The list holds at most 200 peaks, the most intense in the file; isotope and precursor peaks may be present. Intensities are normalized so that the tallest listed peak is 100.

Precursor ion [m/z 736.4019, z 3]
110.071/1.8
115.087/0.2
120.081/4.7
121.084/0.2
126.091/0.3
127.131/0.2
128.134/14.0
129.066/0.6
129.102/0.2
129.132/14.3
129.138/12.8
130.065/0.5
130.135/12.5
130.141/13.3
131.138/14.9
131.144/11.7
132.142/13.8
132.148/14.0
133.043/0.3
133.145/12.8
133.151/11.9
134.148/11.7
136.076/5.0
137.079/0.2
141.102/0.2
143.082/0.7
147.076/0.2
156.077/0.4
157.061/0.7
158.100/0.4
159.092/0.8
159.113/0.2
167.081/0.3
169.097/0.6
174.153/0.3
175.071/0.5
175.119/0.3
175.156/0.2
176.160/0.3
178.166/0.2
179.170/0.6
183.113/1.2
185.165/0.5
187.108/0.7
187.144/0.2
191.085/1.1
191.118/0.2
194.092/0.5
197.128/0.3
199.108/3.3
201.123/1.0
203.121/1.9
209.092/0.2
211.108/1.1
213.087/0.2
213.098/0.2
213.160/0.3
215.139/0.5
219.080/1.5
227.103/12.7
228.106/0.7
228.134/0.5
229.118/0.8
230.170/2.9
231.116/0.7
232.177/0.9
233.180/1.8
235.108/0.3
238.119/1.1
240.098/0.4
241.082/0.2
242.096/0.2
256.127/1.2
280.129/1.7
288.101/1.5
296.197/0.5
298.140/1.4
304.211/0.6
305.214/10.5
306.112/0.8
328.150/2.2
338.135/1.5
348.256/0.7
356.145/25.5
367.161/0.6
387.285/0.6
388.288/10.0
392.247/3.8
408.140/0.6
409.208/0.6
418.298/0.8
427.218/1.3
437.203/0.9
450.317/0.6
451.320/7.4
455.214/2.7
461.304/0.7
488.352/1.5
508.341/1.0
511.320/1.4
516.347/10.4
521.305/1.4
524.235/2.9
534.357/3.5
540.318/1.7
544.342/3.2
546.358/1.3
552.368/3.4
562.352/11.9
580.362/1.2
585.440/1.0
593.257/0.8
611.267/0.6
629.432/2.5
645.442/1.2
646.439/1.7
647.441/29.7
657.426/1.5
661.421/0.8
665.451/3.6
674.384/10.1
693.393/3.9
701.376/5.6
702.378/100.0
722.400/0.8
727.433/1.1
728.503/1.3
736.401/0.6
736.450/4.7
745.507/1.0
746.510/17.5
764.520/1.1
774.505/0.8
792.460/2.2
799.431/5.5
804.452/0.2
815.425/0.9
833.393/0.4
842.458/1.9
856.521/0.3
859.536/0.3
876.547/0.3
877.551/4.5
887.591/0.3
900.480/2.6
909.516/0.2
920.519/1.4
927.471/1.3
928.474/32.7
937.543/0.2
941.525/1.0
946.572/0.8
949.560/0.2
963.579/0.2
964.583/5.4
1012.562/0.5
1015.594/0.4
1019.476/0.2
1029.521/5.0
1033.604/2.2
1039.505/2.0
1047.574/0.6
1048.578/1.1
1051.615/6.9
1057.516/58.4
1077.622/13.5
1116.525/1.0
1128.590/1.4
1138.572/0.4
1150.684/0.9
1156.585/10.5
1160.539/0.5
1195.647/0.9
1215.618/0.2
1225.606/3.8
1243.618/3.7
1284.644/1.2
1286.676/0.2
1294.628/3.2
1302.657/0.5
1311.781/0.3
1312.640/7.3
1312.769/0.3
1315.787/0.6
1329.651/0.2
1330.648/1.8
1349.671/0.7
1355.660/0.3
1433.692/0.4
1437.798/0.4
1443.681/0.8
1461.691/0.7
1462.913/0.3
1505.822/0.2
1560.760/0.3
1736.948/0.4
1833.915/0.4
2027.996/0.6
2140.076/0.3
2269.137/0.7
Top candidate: not identified

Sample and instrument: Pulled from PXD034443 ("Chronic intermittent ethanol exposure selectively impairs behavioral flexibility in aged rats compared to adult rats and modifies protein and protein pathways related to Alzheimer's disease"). Source organism: Rattus norvegicus. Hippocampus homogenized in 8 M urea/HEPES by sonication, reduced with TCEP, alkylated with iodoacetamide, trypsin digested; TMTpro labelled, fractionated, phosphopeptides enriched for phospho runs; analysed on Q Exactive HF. Sample conditions: material: hippocampus; time: aged (70 weeks old at start); tmt mix: ethanol gavage and water gavage rats; fraction: 7. Protein digestion was performed with trypsin. Mass spectrometer: Q Exactive HF.